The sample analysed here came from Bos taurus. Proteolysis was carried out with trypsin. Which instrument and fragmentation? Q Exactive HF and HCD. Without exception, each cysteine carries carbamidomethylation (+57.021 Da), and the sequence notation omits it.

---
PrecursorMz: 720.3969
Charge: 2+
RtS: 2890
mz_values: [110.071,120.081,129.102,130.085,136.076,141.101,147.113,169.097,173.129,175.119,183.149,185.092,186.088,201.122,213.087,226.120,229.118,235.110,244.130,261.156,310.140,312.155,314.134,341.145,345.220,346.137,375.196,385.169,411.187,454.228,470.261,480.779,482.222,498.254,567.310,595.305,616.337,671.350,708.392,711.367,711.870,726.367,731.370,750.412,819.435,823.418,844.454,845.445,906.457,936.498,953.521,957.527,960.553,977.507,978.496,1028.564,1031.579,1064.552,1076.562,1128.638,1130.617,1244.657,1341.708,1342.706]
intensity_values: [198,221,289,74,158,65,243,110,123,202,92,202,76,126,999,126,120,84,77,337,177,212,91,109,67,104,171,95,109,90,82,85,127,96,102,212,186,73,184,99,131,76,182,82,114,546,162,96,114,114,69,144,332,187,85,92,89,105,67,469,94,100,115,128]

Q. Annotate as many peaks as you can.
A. 213.087 (b2); 1128.638 (y10); 960.553 (y8); 129.102 (y1-H2O); 147.113 (y1); 120.081 (imm. F); 312.155 (b3); 185.092 (a2); 1031.579 (y9); 480.779 (y8^2+); 750.412 (y6); 130.085 (y1-NH3)

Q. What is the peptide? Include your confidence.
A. PDVPAPLTNLQFK
Confidence in the match: high, 99%
Competing matches: none

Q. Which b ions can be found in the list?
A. b2 and b3.

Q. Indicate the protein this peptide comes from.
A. Aldehyde dehydrogenase 1A1 (ALDH1A1, P48644), residues 7 to 19.

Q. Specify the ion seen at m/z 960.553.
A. The m/z 960.553 peak is y8, meaning the last 8 residues (PLTNLQFK), charge 1+.

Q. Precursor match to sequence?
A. Error in ppm: -1.9 (calculated m/z 720.3983).